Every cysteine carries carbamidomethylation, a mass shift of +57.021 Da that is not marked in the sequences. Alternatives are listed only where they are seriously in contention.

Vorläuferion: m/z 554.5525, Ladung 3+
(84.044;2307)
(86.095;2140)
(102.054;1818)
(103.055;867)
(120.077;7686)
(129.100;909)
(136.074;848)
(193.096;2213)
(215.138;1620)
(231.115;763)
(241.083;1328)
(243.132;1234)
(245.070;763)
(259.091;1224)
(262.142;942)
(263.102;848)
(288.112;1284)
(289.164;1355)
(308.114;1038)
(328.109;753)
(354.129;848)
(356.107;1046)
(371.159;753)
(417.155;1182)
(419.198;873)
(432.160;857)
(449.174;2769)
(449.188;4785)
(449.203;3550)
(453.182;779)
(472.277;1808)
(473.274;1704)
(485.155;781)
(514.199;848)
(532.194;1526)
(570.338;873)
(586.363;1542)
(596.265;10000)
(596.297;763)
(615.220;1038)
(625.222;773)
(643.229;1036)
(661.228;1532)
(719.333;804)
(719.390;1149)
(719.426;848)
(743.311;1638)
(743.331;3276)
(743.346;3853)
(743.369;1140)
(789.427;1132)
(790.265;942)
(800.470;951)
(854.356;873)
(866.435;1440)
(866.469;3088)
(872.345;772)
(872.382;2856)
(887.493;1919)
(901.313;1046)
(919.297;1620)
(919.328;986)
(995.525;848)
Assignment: TGEEDEEEFFCNR (prob. 0.99)
Modifications: only the fixed ones
Elemental formula: C68H96N18O29S
Intensity explained: 33%
Bonds covered: 8 of 12
Protein match: E3 SUMO-protein ligase RanBP2 (RANBP2, P49792)
Taxon: Homo sapiens
Neutral mass: 1660.636 Da
Peak identities:
289.16  y2
449.19  y3
596.27  y4
743.33  y5
872.38  y6
417.16  b4
532.19  b5
661.23  b6
790.27  b7
919.33  b8
432.16  y3-NH3
854.36  y6-H2O
643.23  b6-H2O
901.31  b8-H2O
84.04  E-H2O immonium

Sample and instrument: This sample is of Homo sapiens origin. The peptides result from digestion with trypsin. Source instrument: TripleTOF 5600.